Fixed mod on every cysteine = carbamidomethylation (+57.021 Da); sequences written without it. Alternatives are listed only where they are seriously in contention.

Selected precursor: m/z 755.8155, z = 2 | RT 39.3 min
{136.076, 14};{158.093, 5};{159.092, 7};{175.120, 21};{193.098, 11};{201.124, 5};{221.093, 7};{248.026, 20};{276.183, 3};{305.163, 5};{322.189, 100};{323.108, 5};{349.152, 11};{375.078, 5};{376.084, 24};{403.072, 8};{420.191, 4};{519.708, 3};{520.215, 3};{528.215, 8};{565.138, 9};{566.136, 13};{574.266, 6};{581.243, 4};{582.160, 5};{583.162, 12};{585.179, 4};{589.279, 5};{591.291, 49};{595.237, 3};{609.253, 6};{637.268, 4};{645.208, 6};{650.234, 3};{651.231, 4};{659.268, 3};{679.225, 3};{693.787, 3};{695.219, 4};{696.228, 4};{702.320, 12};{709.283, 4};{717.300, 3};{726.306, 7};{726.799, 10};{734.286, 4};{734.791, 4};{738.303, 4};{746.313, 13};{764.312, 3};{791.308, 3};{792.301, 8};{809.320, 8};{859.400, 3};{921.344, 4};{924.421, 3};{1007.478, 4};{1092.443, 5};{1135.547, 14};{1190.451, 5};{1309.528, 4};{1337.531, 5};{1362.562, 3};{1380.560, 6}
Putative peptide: GYQYLLEPGDFR with an iron(III) ion in place of three protons (+52.911 Da) (unlocalised), 0.40
Precursor neutral mass: 1509.616 Da
Identified fragments: 136.076 = immonium Y; 158.093 = y1-NH3; 175.120 = y1; 193.098 = a2; 221.093 = b2; 305.163 = y2-NH3; 322.189 = y2; 349.152 = b3; 420.191 = y3-NH3; 574.266 = y5-NH3; 591.291 = y5

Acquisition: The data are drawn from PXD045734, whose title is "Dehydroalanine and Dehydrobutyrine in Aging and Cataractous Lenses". Sample organism: Homo sapiens. Recorded for this sample: material: lens fiber cells; extract: urea-insoluble fraction. Enzymatic digestion was performed using trypsin. The instrument in this experiment was Q Exactive; ions were fragmented by HCD.